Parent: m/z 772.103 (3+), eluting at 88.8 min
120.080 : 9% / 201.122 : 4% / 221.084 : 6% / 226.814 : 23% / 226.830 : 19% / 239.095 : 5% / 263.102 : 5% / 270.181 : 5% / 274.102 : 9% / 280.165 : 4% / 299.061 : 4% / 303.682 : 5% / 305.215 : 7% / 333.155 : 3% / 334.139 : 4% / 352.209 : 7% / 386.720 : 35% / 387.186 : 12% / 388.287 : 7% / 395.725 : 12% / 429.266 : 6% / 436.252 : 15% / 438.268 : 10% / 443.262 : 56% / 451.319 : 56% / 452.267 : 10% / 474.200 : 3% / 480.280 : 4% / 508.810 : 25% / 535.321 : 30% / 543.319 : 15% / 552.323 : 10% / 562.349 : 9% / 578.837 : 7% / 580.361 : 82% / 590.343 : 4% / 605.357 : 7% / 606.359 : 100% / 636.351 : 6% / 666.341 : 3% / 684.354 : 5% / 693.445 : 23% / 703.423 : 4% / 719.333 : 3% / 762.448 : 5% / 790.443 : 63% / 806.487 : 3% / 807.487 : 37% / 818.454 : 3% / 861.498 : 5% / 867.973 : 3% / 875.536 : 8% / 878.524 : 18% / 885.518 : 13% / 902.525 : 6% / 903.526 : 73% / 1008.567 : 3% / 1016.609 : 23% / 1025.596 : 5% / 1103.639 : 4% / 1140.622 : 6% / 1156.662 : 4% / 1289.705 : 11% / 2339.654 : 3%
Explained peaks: 451.319: y1 +K[+304.2071]; 580.361: y2 +E; 693.445: y3 +L; 807.487: y4 +N; 878.524: y5 +A; 1025.596: y6 +F; 1140.622: y7 +D; 436.252: b1 +[+304.2071]-M; 535.321: b2 +V; 606.359: b3 +A; 790.443: b5 +PS; 903.526: b6 +I; 1016.609: b7 +L; 1103.639: b8 +S; 1289.705: b10 +AD; 562.349: y2-H2O; 861.498: y5-NH3; 1008.567: y6-NH3; 885.518: b6-H2O; 1156.662: b9-H2O; 762.448: a5; 875.536: a6; 201.122: int. SI; 263.102: int. DF; 274.102: int. SAD; 333.155: int. FAN; 334.139: int. ADF; 387.186: int. LSAD; 120.080: Imm-F; 305.215: tag ion
Best match: [+304.2071]-MVAPSILSADFANLEK[+304.2071] [0.99]
Modifications: a TMTpro tag on the N-terminus and a TMTpro tag on K16
Monoisotopic mass: 2313.2899 Da
Explained intensity: 66%
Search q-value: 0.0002
From protein: Ribulose-phosphate 3-epimerase (rpe, Q6MJL8)
Organism: Bdellovibrio bacteriovorus

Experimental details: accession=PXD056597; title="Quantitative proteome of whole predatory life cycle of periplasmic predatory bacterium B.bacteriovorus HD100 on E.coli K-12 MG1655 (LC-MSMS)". Organism of origin: Bdellovibrio bacteriovorus HD100. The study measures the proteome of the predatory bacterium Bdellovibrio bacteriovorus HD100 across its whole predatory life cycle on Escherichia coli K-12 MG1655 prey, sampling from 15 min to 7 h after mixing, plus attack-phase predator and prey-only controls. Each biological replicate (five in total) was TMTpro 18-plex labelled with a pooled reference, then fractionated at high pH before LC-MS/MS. Sample conditions: strain: HD100 and K-12 MG1655; material: cell pellet; genotype: wild type; medium: Ca/HEPES buffer. Protease: trypsin. Source instrument: Orbitrap Fusion Lumos.